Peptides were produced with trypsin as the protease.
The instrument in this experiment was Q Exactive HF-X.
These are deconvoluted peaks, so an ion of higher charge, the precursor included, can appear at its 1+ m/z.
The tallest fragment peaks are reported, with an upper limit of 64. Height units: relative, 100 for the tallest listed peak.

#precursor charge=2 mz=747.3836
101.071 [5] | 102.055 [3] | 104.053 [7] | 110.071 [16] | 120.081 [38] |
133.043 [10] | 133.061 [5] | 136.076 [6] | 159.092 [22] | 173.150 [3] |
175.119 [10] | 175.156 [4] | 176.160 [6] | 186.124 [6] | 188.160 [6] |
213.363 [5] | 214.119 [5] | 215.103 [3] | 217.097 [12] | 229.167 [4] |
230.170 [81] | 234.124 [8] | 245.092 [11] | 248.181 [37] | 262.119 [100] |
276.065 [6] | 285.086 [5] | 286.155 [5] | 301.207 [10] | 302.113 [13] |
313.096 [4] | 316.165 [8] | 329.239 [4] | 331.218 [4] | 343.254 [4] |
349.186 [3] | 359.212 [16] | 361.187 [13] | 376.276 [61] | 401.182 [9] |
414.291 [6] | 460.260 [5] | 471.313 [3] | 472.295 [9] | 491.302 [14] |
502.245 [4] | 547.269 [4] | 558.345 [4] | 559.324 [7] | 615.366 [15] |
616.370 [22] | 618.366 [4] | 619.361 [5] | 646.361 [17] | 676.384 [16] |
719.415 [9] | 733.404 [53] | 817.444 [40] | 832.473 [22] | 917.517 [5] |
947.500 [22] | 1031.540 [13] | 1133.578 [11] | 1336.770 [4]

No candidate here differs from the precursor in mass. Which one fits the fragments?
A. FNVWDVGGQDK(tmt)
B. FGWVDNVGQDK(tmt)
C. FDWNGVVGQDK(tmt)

Option: A; peptide: FNVWDVGGQDK(tmt). Matches (b and y ions) = 11 for A, 4 for B and 4 for C.

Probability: 99%
Matched peaks:
| m/z | ion |
|---|---|
| 376.276 | y1 +K(tmt) |
| 491.302 | y2 +D |
| 619.361 | y3 +Q |
| 676.384 | y4 +G |
| 733.404 | y5 +G |
| 832.473 | y6 +V |
| 947.500 | y7 +D |
| 1133.578 | y8 +W |
| 262.119 | b2 +FN |
| 361.187 | b3 +V |
| 547.269 | b4 +W |
| 245.092 | b2-NH3 |
| 234.124 | a2 |
| 186.124 | int NV-CO |
| 214.119 | int NV |
| 215.103 | int DV |
| 286.155 | int VW |
| 302.113 | int WD |
| 401.182 | int VWD |
| 101.071 | imm(Q) |
| 120.081 | imm(F) |
| 159.092 | imm(W) |
| 230.170 | tag ion |